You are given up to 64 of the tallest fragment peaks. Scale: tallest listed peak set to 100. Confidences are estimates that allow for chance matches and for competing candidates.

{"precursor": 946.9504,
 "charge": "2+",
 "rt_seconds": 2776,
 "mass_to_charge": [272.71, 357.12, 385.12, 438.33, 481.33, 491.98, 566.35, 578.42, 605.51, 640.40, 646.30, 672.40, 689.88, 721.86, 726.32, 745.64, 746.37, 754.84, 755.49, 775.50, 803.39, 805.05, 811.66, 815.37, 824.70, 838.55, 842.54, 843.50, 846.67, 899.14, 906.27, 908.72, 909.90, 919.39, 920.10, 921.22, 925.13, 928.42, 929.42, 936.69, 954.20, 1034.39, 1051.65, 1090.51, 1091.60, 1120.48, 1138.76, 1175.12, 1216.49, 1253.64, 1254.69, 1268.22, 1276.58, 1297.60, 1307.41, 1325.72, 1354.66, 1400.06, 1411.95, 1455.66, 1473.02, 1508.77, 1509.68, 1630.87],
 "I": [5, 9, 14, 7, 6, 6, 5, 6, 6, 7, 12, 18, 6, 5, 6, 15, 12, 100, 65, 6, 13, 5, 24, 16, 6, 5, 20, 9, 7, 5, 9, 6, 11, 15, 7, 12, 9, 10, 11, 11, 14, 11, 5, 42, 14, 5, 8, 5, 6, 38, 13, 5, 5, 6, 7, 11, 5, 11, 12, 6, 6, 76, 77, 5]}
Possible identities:
* GVDIPSAYFTSDTTYQK	0.99
Modifications: none
Formula: C85H125N19O30
Precursor mass error: +1.2 ppm
Share of listed intensity explained: 62%
Protein: Peptidase, S8/S53 subfamily protein (ACA1_316750, L8GLP0)
Stretches of unproven order: G1-D3, S6-A7, F9-T10, D12-T13, Y15-K17
Explained peaks: 357.12 a4, 385.12 b4, 438.33 y3, 754.84 y13 2+, 755.49 y6, 775.50 a8, 803.39 b8, 811.66 y14 2+, 842.54 y7, 843.50 y7 M+1, 1051.65 b10, 1090.51 y9, 1091.60 y9 M+1, 1120.48 b11-H2O, 1138.76 b11, 1253.64 y10, 1254.69 y10 M+1, 1354.66 b13, 1411.95 y12, 1455.66 b14, 1508.77 y13, 1509.68 y13 M+1

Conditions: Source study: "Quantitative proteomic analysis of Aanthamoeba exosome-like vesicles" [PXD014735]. Derived from Acanthamoeba castellanii. Sample details: strain: ATCC 30010; material: extracellular vesicles from culture supernatant; medium: PYG medium (proteose peptone yeast extract glucose); extract: exosome-like vesicle protein, trypsin digest, desalted. Proteolysis: trypsin. The instrument in this experiment was LTQ Orbitrap; ions were fragmented by CID. MS2 resolution: low (0.5 m/z tolerance).